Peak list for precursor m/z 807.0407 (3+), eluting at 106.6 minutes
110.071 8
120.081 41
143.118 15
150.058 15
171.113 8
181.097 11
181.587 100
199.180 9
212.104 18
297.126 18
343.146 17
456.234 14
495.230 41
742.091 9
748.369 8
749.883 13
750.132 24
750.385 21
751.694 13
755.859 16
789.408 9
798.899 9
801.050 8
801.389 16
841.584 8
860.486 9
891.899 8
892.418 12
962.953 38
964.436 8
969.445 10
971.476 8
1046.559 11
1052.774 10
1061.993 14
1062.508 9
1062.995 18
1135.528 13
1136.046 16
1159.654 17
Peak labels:
110.07: imm(H)
120.08: imm(F)
143.12: a2+
150.06: y1+
171.11: b2+
297.13: y2+
495.23: y4+
755.86: b14++
801.05: precursor-H2O+++
801.39: precursor-H2O+++ isotope
891.90: b17++
962.95: b19++
1061.99: b21++
1135.53: b22++
Sequences that fit:
#1 GISEDSHLESLQDVGQSAAPTFM (prob. 0.90)
Calculated monoisotopic mass: 2418.1009 Da; Mass error: -0.3 ppm; Matched intensity: 39%; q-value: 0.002; Protein: Microtubule-associated protein 4 (MAP4, P27816); Protein positions: 600-622; Organism: Homo sapiens; Precursor neutral mass: 2418.100 Da; Residues the ladder does not order: G1-I2, S3-V14, G15-S17, P20-T21

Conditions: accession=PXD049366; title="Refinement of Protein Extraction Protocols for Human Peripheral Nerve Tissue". Taxon: Homo sapiens. Methods study comparing protein extraction protocols for fresh-frozen human sural nerve tissue: 8 M urea versus RIPA buffer, homogenised by Bioruptor sonication or Bullet Blender, plus a combined RIPA-then-urea Bullet Blender protocol. The combined protocol was also applied to different tissue amounts (0.6 to 10 mg) from the same nerve to find the minimum input giving consistent protein identification. Experimental condition: material: sural nerve tissue, fresh frozen; extract: 8 M urea, Bioruptor sonication. Digest: trypsin. Acquisition details: instrument Orbitrap Eclipse, fragmentation HCD.